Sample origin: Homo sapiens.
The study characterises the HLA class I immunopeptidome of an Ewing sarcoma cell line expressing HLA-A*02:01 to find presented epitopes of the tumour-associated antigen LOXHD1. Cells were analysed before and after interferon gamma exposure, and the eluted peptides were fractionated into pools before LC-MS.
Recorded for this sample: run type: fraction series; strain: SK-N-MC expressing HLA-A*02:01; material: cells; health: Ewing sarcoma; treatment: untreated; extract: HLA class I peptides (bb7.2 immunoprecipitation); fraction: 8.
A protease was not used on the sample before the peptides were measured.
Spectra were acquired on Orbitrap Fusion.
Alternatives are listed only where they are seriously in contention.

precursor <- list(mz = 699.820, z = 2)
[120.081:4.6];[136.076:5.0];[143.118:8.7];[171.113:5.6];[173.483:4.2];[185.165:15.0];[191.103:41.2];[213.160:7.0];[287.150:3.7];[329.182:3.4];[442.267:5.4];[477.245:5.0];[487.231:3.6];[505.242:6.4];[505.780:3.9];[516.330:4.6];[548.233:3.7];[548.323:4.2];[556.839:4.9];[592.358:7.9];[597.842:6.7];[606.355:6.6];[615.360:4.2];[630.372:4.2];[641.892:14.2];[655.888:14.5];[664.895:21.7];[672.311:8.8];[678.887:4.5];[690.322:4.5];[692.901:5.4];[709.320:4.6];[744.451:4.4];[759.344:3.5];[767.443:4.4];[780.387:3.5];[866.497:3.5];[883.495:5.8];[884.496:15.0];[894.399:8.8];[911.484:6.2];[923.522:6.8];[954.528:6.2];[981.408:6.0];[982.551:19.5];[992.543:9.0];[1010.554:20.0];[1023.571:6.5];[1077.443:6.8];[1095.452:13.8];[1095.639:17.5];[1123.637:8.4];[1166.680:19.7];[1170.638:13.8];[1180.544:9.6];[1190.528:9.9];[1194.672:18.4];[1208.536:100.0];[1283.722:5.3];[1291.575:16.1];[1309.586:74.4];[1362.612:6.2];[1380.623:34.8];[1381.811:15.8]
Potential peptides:
  GLGGGYGGASGM[Oxidation]GGITA (90%)
Bonds covered: 7 of 16 | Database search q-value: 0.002 | Species: Homo sapiens | Measured neutral mass: 1397.625 Da
Ions assigned: 1208.536 (b15+), 1309.586 (b16+), 191.103 (y2+), 1291.575 (b16-H2O+), 1095.452 (b14+), 1190.528 (b15-H2O+), 1180.544 (a15+), 894.399 (y11+), 672.311 (b9-H2O+), 143.118 (a2+), 1077.443 (b14-H2O+), 505.242 (b6+), 981.408 (b12+), 171.113 (b2+), 136.076 (imm. Y), 477.245 (a6+), 709.320 (y8+), 690.322 (b9+), 487.231 (b6-H2O+), 759.344 (b10-H2O+), 329.182 (int GGIT)